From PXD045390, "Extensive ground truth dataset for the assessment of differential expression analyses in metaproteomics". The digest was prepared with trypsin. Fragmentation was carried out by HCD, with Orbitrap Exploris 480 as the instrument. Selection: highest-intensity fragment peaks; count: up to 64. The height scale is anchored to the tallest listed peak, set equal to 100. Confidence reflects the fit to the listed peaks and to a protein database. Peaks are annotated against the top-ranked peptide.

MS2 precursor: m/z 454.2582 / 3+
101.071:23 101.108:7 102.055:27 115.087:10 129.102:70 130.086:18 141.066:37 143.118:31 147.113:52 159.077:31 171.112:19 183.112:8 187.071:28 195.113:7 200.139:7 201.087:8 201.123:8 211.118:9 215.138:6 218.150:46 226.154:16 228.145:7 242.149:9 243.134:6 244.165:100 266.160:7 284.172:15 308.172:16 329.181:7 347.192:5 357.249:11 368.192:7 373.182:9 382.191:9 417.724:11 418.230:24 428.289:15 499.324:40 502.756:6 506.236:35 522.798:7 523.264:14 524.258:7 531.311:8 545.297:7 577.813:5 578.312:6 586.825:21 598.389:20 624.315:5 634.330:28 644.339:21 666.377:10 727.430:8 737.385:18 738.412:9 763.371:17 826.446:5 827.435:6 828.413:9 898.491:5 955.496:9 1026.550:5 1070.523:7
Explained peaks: 147.113 y1 +K | 244.165 y2 +P | 357.249 y3 +L | 428.289 y4 +A | 499.324 y5 +A | 598.389 y6 +V | 727.430 y7 +E | 228.145 b2 +AR | 506.236 b4 +YD | 634.330 b5 +K | 763.371 b6 +E | 382.191 b6^2+ | 502.756 b9^2+ +VAA | 129.102 y1-18 | 130.086 y1-17 | 226.154 y2-18 | 211.118 b2-17 | 373.182 b6-18^2+ | 242.149 int(VAA) | 101.108 imm K | 102.055 imm E
Candidate peptides:
1) ARYDKEVAALPK, 99%
Modifications: none | Monoisotopic mass: 1359.7510 Da | Precursor mass error: +1.3 ppm | Residues the ladder does not order: A1-R2, Y3-D4